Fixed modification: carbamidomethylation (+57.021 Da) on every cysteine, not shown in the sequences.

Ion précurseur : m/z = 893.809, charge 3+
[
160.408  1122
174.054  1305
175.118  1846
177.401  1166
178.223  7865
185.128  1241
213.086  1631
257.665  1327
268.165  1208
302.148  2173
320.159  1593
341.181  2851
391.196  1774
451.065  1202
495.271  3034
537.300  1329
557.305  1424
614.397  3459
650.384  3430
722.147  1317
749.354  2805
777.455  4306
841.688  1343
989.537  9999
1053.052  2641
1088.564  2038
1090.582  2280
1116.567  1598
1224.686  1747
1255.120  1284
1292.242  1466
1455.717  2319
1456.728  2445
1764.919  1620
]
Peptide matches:
1. IATFAAPDKPVIFW[+31.9898]TPDYGAVIVR | toss-up
Annotated peaks:
175.118: y1
614.397: y6
777.455: y7
989.537: y9
495.271: y9++
1090.582: y10
1455.717: y12
1764.919: y15
1053.052: y18++
1088.564: y19++
185.128: b2
1224.686: b12
268.165: b3-H2O
557.305: b6-H2O
213.086: internal PD
302.148: internal ATF-H2O
320.159: internal ATF
341.181: internal PDK
391.196: internal ATFA
537.300: internal PDKPV
650.384: internal PDKPVI
1456.728: y12 isotope

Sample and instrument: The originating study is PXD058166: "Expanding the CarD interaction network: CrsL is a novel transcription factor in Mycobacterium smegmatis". Species of origin: Mycolicibacterium smegmatis. The protease used was trypsin. Fragment spectra were generated by HCD and measured on Orbitrap Fusion Lumos.